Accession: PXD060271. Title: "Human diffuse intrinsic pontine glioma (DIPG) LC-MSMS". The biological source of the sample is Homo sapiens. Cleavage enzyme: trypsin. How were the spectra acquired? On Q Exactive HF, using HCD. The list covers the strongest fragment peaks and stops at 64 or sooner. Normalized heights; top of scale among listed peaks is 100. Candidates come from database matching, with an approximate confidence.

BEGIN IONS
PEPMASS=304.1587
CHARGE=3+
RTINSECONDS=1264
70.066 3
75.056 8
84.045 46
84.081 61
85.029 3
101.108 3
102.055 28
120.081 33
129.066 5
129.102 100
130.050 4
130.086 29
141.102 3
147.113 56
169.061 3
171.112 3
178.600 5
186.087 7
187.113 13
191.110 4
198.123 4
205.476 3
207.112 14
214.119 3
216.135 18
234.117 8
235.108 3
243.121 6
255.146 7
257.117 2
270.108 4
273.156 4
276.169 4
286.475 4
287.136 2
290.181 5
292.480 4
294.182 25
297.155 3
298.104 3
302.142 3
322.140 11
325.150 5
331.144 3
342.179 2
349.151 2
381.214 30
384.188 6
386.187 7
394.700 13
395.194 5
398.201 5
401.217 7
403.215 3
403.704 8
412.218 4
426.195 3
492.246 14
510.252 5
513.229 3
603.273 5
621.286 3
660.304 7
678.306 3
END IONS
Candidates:
  SKGQESFK, firm
Calculated mass: 909.4556 Da; Error: -1.5 ppm; Intensity explained: 73%; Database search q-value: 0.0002; Organism: Homo sapiens; Neutral mass: 909.454 Da; Residues whose order the peaks leave open: none
Fragment matches:
129.10	y1-H2O
84.08	imm K-NH3
147.11	y1
84.05	imm E-H2O
120.08	imm F
381.21	y3
130.09	y1-NH3
102.06	imm E
294.18	y2
216.14	b2
492.25	y4-H2O
403.70	y7-NH3^2+
401.22	b4
255.15	b3-H2O
384.19	b4-NH3
510.25	y4
273.16	b3
198.12	b2-H2O
412.22	y7^2+
276.17	y2-H2O
191.11	y3^2+
621.29	y5-NH3
403.22	y7-H2O^2+
678.31	y6-NH3
101.11	imm K
513.23	b5-NH3
257.12	b5-NH3^2+